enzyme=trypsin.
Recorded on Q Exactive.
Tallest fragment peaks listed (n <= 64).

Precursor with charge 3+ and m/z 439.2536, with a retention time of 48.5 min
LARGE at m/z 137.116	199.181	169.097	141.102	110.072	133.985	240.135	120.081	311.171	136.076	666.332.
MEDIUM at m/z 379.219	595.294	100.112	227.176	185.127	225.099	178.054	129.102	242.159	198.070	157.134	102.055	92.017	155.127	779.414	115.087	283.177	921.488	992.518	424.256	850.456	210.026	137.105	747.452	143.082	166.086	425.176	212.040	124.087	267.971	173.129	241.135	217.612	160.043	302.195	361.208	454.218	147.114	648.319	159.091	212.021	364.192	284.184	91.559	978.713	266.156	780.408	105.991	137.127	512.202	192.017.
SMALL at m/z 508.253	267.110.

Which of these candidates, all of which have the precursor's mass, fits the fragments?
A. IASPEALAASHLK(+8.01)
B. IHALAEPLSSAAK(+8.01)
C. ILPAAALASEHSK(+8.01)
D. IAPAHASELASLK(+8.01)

Choice C (ILPAAALASEHSK(+8.01)).

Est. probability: 99%
Fragment ions:
102.055: imm(E)
110.072: imm(H)
137.116: y1-H2O
155.127: y1
199.181: a2
227.176: b2
240.135: int. PAA
242.159: y2
311.171: int. PAAA
361.208: y3-H2O
379.219: y3
424.256: int. PAAAL
425.176: int. ASEH
595.294: y5
648.319: y6-H2O
666.332: y6
779.414: y7
850.456: y8
921.488: y9
992.518: y10